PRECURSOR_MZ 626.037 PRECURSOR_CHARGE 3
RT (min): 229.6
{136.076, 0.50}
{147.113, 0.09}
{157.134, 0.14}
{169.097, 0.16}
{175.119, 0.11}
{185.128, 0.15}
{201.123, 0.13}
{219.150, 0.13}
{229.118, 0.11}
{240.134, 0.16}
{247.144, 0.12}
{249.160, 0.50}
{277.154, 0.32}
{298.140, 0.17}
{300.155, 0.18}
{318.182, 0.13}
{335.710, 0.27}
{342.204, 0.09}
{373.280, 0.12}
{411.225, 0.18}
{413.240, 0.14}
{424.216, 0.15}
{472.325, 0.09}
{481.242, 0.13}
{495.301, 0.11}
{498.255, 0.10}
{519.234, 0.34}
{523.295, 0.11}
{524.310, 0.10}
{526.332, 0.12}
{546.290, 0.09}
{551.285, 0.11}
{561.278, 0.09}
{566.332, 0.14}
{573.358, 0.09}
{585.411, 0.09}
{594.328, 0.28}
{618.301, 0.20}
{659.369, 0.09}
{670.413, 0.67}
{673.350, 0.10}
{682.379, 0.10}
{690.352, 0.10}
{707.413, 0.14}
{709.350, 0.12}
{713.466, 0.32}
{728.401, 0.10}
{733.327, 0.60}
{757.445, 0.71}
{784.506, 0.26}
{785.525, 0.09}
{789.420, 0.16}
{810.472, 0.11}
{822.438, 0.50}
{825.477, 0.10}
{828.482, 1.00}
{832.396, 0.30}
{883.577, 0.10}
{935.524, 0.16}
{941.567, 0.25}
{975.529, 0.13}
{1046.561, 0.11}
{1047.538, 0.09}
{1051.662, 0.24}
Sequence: IYFVAIDLLASPAELLK
Reliability: very strong
PTMs: none
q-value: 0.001
Precursor neutral mass: 1875.089 Da
Stretches of unproven order: I1-Y2, F3-V4, A13-E14
Labelled peaks: 136.08 immonium Y | 147.11 y(1) | 157.13 internal-AI-CO | 169.10 internal-PA | 185.13 internal-AI | 201.12 internal-ID-CO | 219.15 internal-FV-CO | 229.12 internal-ID | 247.14 internal-FV | 249.16 a(2) | 277.15 b(2) | 298.14 internal-PAE | 300.16 internal-AID | 318.18 internal-FVA | 335.71 y(6)++ | 342.20 internal-IDL | 373.28 y(3) | 411.23 internal-PAEL | 413.24 internal-AIDL | 481.24 internal-YFVA | 523.30 b(4) | 524.31 internal-PAELL | 566.33 a(5) | 573.36 y(5) | 594.33 b(5) | 670.41 y(6) | 707.41 b(6) | 757.45 y(7) | 810.47 y(8)-H2O | 822.44 b(7) | 828.48 y(8) | 935.52 b(8) | 941.57 y(9)

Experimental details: Conditions of this sample: organism: Synechococcus; treatment: cyanophage infection. The protease here was trypsin. Recorded with HCD fragmentation (instrument: Q Exactive).